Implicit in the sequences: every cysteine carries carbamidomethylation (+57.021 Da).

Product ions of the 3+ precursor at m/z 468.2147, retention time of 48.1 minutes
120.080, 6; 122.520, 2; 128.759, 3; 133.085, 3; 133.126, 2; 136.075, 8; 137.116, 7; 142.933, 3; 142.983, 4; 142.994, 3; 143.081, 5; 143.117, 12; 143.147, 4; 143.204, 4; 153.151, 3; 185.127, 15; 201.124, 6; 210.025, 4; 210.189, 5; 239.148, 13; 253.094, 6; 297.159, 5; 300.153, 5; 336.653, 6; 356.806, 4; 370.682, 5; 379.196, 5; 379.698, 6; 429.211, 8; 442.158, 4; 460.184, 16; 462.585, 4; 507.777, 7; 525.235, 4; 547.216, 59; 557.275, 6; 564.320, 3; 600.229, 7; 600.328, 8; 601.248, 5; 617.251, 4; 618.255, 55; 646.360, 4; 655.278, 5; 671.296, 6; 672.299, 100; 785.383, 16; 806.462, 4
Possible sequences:
1) FR[Label:13C(6)15N(4)]DQDLASCDR[Label:13C(6)15N(4)] | 99%
PTMs: a heavy SILAC label on R2 and a heavy SILAC label on R11
Elemental formula: C43[13C]12H87N11[15N]8O21S
Precursor mass error: +0.9 ppm
Cleavages seen: 8 of 10
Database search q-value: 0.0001
Protein match: Putative RNA-binding protein Luc7-like 2 (LUC7L2, Q9Y383)
Species: Homo sapiens
Stretches of unproven order: F1-D3
Fragment matches: Imm-F 120.080; y(1) 185.127; b(2)-NH3 297.159; y(2) 300.153; b(5)++ 336.653; b(3) 429.211; y(3) 460.184; y(4) 547.216; b(4) 557.275; b(10)-NH3++ 601.248; y(5) 618.255; b(5)-NH3 655.278; b(5) 672.299; b(6) 785.383

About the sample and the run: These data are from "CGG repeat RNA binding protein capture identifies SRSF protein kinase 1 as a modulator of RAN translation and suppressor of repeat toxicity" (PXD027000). The sample originates from Homo sapiens. Sample conditions: strain: HEK293T; material: cells; extract: FLAG pull-down of PP7-tagged RNA. Cleavage enzyme: trypsin. The instrument in this experiment was Orbitrap Fusion; ions were fragmented by HCD.